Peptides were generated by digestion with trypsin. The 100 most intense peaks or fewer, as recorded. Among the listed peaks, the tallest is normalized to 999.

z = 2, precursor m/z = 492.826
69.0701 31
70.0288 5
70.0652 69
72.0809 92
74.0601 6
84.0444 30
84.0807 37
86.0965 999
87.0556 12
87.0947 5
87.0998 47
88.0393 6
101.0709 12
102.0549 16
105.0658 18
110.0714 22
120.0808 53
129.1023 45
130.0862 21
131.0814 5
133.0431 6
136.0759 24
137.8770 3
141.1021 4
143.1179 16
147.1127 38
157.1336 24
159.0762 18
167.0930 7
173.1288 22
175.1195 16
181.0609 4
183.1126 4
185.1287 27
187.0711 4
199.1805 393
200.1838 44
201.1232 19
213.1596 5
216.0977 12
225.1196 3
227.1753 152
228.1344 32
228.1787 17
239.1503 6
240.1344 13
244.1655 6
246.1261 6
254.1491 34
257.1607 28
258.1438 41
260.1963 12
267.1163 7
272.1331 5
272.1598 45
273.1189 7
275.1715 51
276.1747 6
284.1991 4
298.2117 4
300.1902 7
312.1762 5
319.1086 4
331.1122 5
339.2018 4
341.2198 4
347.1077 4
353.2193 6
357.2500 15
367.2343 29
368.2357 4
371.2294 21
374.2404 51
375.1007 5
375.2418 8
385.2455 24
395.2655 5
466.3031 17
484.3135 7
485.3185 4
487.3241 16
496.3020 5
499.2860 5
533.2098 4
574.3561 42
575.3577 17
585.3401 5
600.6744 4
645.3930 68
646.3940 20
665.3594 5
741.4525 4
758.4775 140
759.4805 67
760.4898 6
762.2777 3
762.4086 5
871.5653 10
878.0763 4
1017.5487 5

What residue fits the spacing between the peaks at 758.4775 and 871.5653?
The gap equals 113.0878 and corresponds to leucine or isoleucine (L/I), which has a residue mass of 113.0841.

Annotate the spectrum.
147.1127 = y_1 | 275.1715 = y_2 | 374.2404 = y_3 | 487.3241 = y_4 | 244.1655 = y_4^2 | 574.3561 = y_5 | 645.3930 = y_6 | 758.4775 = y_7 | 871.5653 = y_8 | 227.1753 = b_2 | 129.1023 = y_1-H2O | 130.0862 = y_1-NH3 | 257.1607 = y_2-H2O | 258.1438 = y_2-NH3 | 741.4525 = y_7-NH3 | 371.2294 = y_7-NH3^2 | 199.1805 = a_2 | 484.3135 = precursor-NH3^2 | 131.0814 = int. AS-CO | 157.1336 = int. LA-CO | 159.0762 = int. AS | 173.1288 = int. SI-CO | 183.1126 = int. SI-H2O | 185.1287 = int. LA | 201.1232 = int. SI | 213.1596 = int. IV | 228.1344 = int. VQ | 254.1491 = int. LAS-H2O | 272.1598 = int. LAS | 298.2117 = int. ILA | 300.1902 = int. SIV | 341.2198 = int. IVQ | 385.2455 = int. ILAS | 72.0809 = imm V | 84.0444 = imm Q-NH3 | 84.0807 = imm K-NH3 | 86.0965 = imm L/I | 101.0709 = imm Q | 87.0998 = imm L/I M+1 | 200.1838 = a_2 M+1 | 228.1787 = b_2 M+1 | 276.1747 = y_2 M+1 | 375.2418 = y_3 M+1 | 575.3577 = y_5 M+1 | 646.3940 = y_6 M+1 | 759.4805 = y_7 M+1 | 760.4898 = y_7 M+2

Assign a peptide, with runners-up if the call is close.
IILASIVQK
Confidence: very strong

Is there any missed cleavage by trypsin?
There are none.

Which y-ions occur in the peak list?
y1, y2, y3, y4, y5, y6, y7 and y8.

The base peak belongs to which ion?
That's imm L/I at m/z 86.0965, in other words the immonium ion of leucine or isoleucine.

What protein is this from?
Endolytic murein transglycosylase (mltG, A0A2A6UZE0, Helicobacter pylori), residues 205 to 213 (shared; other genes: 3).